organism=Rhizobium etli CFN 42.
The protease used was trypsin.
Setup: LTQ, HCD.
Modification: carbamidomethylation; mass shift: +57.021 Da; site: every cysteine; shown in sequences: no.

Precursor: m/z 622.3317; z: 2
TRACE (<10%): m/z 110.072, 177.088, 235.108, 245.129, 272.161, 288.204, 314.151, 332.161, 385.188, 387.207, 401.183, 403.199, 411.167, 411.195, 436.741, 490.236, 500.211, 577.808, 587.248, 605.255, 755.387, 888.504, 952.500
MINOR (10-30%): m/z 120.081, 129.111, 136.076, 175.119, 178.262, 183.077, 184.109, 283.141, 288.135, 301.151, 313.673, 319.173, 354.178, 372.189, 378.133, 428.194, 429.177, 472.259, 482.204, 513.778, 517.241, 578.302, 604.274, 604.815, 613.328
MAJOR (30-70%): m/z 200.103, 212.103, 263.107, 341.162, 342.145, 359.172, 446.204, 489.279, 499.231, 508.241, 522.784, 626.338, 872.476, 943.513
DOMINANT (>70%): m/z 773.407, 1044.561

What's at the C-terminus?
R = arginine.

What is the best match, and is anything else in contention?
AQTAVFHGIGSR
Probability: 99%
Other possibilities: none

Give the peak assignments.
175.119 y1, 319.173 y3, 489.279 y5, 626.338 y6, 313.673 y6^2+, 773.407 y7, 387.207 y7^2+, 872.476 y8, 436.741 y8^2+, 943.513 y9, 472.259 y9^2+, 1044.561 y10, 522.784 y10^2+, 200.103 b2, 301.151 b3, 372.189 b4, 755.387 b7, 513.778 y10-18^2+, 577.808 y11-18^2+, 578.302 y11-17^2+, 183.077 b2-17, 283.141 b3-18, 354.178 b4-18, 613.328 precursor-18^2+, 272.161 internal TAV, 110.072 imm(H), 120.081 imm(F)

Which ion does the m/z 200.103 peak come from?
The identity of the m/z 200.103 peak is b2: the first 2 residues (AQ), charge 1+.

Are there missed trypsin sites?
No.

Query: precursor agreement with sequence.
m/z (calc) = 622.3307; error = +1.5 ppm.